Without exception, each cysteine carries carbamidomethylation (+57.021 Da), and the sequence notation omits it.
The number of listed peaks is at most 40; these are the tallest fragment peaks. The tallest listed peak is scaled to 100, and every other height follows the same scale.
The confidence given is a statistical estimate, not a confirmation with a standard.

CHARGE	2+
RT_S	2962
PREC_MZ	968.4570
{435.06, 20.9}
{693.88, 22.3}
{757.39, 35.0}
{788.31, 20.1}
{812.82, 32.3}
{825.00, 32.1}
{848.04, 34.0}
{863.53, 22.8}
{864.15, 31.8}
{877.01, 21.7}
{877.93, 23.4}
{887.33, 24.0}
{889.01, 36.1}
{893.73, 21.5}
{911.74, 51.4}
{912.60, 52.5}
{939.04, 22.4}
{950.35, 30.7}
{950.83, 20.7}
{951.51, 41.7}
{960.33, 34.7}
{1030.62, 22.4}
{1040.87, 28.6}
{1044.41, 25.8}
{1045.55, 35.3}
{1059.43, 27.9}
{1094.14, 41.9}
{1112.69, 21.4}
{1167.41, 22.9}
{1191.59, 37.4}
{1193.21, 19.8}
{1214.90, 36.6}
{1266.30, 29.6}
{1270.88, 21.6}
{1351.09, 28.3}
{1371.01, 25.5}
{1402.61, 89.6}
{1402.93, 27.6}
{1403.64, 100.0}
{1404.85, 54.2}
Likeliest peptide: LYEQPNFTGCQYFLR
Probability correct: 60%
Alternatives: another sequence or form (40%)
Precursor neutral mass: 1934.899 Da
Assignments: [(435.06, "y_3"), (960.33, "p-NH3++"), (1044.41, "y_8"), (1191.59, "y_9"), (1402.61, "y_11")]

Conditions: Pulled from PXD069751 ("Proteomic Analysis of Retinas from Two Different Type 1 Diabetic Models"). The sample material stems from Mus musculus. Sample conditions: material: retina. Digested with trypsin. Setup: Orbitrap Eclipse, CID. Fragment tolerance: 0.5 m/z.